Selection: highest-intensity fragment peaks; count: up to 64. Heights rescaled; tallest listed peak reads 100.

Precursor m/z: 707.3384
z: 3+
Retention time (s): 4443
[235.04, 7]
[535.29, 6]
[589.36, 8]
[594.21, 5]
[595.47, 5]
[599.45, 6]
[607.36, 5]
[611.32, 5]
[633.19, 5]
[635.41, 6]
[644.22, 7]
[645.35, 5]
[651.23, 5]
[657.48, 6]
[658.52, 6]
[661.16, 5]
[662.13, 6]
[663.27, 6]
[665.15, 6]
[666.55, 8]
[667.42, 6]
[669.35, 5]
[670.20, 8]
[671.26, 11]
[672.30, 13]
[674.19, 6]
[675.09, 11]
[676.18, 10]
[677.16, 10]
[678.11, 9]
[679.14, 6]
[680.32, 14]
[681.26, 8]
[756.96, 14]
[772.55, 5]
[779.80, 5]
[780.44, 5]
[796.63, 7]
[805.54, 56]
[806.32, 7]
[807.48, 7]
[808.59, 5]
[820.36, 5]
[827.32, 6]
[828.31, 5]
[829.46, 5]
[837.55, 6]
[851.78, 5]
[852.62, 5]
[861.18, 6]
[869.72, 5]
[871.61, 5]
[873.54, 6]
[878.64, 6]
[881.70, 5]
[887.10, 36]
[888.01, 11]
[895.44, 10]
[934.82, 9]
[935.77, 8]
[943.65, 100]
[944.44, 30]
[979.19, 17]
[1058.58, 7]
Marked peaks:
| m/z | ion |
|---|---|
| 535.29 | y5+ |
| 666.55 | y6+ +M |
| 780.44 | y7+ +N |
| 895.44 | y8+ +D |
| 1058.58 | y9+ +Y |
| 756.96 | y13++ |
| 805.54 | y14++ +P |
| 887.10 | y15++ +Y |
| 943.65 | y16++ +L |
| 979.19 | y17++ +A |
| 235.04 | b2+ +YA |
| 671.26 | b11++ |
Leading candidate: YALYPHMSVYDNMAFGLK, 0.99
PTMs: none | Formula: C99H142N22O26S2 | Precursor mass error: +1.3 ppm | Explained intensity: 43% | Observed mass: 2118.993 Da | Cleavage: one end was not made by the enzyme

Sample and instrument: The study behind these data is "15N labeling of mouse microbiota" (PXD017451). Experimental condition: organism: Mus musculus gut microbiota; material: stool; treatment: 15N-labelled diet; mixture: labelled sample plus unlabelled day 0 reference. Enzyme used for proteolysis: trypsin. Acquisition details: instrument LTQ Orbitrap Elite, fragmentation CID. Low-resolution MS/MS; allow 0.5 m/z on fragment masses.